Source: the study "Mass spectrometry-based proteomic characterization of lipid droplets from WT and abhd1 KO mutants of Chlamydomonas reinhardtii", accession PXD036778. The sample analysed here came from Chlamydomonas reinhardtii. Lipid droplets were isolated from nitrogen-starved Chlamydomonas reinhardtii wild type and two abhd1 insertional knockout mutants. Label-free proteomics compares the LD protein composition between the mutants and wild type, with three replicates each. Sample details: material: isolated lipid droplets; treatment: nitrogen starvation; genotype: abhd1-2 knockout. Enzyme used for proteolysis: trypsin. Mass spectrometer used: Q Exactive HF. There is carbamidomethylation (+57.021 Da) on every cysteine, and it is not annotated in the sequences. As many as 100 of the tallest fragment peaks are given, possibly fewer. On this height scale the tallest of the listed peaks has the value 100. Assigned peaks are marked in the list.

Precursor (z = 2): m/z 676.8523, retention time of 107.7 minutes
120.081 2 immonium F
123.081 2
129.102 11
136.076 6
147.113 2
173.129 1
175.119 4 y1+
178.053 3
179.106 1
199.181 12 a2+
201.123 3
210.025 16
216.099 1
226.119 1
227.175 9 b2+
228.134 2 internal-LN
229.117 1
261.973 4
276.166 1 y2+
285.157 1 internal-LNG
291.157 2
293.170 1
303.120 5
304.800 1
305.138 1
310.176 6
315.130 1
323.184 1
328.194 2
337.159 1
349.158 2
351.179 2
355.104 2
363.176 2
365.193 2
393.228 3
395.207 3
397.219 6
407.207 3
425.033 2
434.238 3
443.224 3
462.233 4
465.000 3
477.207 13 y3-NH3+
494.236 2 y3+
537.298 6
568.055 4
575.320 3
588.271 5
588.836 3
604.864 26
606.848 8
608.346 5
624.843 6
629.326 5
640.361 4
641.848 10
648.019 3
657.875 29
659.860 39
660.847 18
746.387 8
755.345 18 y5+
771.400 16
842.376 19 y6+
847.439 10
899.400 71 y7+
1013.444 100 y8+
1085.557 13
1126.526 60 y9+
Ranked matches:
#1 LLLNGSFNW[Dioxidation]TR [probable, 90%]
Mods: dioxidation on W9
Molecular formula: C61H93N17O18
Precursor mass error: +1.2 ppm
Intensity explained: 48%
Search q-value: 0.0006